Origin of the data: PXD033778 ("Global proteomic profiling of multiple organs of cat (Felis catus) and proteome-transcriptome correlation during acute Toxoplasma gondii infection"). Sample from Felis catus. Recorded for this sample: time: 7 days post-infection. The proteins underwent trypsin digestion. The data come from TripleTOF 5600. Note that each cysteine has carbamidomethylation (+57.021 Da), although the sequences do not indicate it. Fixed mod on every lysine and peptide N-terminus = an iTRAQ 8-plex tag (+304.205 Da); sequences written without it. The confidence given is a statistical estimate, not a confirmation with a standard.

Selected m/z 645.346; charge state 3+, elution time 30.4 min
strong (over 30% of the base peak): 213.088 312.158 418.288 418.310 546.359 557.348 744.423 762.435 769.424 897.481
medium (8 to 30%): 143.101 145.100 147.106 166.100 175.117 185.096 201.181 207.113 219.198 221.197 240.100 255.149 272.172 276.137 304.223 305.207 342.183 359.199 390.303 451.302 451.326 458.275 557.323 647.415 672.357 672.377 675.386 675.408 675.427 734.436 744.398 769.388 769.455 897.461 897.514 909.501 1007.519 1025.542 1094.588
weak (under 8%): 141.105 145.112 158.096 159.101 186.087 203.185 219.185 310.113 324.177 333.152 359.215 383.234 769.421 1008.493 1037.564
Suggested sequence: LQESFQGAPDVVSPR [near certain]
Chemical formula: C78[13C]7H136N23[15N]O27
Theoretical neutral mass: 1933.0212 Da
Cleavages seen: 13 of 14
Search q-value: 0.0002
Protein's organism: Felis catus
Order not fixed by the main ion series: L1-Q2
Interpreted peaks:
ion	m/z
y1-NH3	158.096
y1	175.117
y2-NH3	255.149
y2	272.172
internal PDV	312.158
y3-NH3	342.183
y3	359.199
internal VVSP	383.234
a1	390.303
y4	458.275
b2	546.359
y5	557.348
a3	647.415
y6	672.377
b3	675.408
a4	734.436
b4-H2O	744.423
b4	762.435
y7	769.421
y9	897.481
b5	909.501
y10-H2O	1007.519
y10-NH3	1008.493
y10	1025.542
b6	1037.564
b7	1094.588